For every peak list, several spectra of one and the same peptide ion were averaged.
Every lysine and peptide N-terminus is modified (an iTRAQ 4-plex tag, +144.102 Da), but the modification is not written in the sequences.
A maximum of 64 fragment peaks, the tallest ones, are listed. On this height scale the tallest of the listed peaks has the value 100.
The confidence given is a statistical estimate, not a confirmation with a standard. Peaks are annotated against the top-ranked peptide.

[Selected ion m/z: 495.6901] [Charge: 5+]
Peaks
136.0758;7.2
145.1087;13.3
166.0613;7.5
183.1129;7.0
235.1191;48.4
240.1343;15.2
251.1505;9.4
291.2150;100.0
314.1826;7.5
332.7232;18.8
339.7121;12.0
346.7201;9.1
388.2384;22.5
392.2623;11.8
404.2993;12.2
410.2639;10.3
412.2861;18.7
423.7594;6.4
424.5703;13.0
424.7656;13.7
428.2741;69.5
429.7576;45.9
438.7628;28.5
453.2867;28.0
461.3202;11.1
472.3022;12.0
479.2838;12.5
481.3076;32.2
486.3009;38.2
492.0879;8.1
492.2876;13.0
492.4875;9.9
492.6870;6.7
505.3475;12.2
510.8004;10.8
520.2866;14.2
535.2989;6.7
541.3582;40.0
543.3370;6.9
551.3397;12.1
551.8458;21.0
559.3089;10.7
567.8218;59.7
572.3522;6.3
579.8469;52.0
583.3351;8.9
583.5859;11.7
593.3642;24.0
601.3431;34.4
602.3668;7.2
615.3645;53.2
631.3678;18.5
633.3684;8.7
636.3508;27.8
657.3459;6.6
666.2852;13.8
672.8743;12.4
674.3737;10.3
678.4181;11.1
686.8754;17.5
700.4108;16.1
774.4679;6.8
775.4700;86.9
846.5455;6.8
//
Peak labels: {"y1 +K": 291.2150, "y3 +ND": 520.2866, "y4 +I": 633.3684, "y5++ +K": 453.2867, "y6++ +D": 510.8004, "y7++ +N": 567.8218, "y8++ +H": 636.3508, "y8+++": 424.5703, "y9++ +T": 686.8754, "b4++": 346.7201, "b6++ +PS": 438.7628, "b8++ +LI": 551.8458, "b9++ +T": 602.3668, "y4-H2O": 615.3645, "y7-NH3++": 559.3089, "b6-H2O++": 429.7576, "b7-H2O++": 486.3009, "b8-NH3++": 543.3370, "b9-H2O++": 593.3642, "p-H2O^5": 492.0879, "p-NH3^5": 492.2876, "whole tag": 145.1087, "p-NH3^5 isotope": 492.4875, "p-NH3^5 2nd isotope": 492.6870}
ID: AGKFPSLITHNDKINDK
Match confidence: almost certain
Mods: only the fixed ones
Formula: C100[13C]12H184N28[15N]4O30
Matched intensity: 44%
Bonds covered: 10 of 16
Stretches of unproven order: A1-F4, P5-S6, N15-D16

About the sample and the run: The sample analysed here came from Plasmodium falciparum. The fragmentation method was HCD.